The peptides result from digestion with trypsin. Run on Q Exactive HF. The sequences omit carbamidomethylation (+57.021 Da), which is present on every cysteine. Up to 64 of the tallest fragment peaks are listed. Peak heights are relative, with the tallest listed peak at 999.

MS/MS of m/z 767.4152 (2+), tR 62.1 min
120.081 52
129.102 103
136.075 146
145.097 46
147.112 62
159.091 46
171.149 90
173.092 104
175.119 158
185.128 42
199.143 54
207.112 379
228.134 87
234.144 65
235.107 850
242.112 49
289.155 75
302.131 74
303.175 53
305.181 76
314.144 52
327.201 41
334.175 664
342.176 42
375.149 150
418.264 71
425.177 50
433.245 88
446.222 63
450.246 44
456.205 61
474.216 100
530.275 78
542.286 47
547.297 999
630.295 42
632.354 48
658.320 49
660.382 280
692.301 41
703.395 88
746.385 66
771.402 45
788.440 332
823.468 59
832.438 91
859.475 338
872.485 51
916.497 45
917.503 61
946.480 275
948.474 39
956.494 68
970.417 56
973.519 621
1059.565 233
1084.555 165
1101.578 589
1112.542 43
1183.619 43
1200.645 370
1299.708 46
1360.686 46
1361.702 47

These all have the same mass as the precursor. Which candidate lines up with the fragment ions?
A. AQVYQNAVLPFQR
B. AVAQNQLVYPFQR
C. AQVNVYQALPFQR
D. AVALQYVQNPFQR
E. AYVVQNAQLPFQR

Answer E: AYVVQNAQLPFQR.

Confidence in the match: high, 99%
Peak labels: imm F = 120.081; imm Y = 136.075; int VV-28 = 171.149; y1 = 175.119; int VV = 199.143; a2 = 207.112; int VQ = 228.134; b2 = 235.107; y2 = 303.175; int QNA = 314.144; int VVQ = 327.201; b3 = 334.175; int VQN = 342.176; b4 = 433.245; y3 = 450.246; y4-17 = 530.275; y4 = 547.297; b6-17 = 658.320; y5 = 660.382; b7 = 746.385; y6 = 788.440; y7 = 859.475; y8-17 = 956.494; y8 = 973.519; y9-17 = 1084.555; y9 = 1101.578; y10-17 = 1183.619; y10 = 1200.645; y11 = 1299.708